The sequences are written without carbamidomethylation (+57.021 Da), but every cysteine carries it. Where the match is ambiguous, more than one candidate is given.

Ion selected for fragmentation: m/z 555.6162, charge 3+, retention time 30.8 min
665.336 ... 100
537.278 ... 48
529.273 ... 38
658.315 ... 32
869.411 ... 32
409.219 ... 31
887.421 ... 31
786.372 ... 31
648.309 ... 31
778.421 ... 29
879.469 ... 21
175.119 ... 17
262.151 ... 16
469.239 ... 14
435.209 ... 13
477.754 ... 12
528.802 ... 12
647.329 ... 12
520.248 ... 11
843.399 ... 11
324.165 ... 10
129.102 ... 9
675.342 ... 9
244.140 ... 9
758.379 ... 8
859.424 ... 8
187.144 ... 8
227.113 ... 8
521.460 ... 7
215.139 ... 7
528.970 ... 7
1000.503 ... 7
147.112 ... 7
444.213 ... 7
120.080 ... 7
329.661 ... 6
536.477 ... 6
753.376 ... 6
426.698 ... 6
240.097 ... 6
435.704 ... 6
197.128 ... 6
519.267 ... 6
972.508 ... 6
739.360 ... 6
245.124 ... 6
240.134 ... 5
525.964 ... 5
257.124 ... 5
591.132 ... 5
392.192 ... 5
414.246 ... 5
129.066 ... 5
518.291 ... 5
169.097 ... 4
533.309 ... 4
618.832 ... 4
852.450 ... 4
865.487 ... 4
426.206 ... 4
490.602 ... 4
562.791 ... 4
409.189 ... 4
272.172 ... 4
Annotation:
  175.119 y1
  262.151 y2
  409.219 y3
  537.278 y4
  665.336 y5
  778.421 y6
  879.469 y7
  244.140 b2
  414.246 b4
  529.273 b5
  658.315 b6
  329.661 b6 2+
  786.372 b7
  887.421 b8
  444.213 b8 2+
  1000.503 b9
  245.124 y2-NH3
  392.192 y3-NH3
  519.267 y4-H2O
  520.248 y4-NH3
  647.329 y5-H2O
  648.309 y5-NH3
  324.165 y5-H2O 2+
  227.113 b2-NH3
  869.411 b8-H2O
  435.209 b8-H2O 2+
  435.704 b8-NH3 2+
  758.379 a7
  859.424 a8
  972.508 a9
  187.144 internal-TL-CO
  197.128 internal-TL-H2O
  215.139 internal-TL
  257.124 internal-QQ
  120.080 immonium F
Best candidate: SRLGDEQTLQQFSR
Confidence in the match: 0.99
PTMs: none | Theoretical neutral mass: 1663.8278 Da | Share of listed intensity explained: 77% | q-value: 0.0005 | Observed mass: 1663.827 Da | Residues whose order the peaks leave open: S1-R2, L3-G4

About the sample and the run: The protease used was trypsin. Spectra were acquired on Orbitrap Fusion.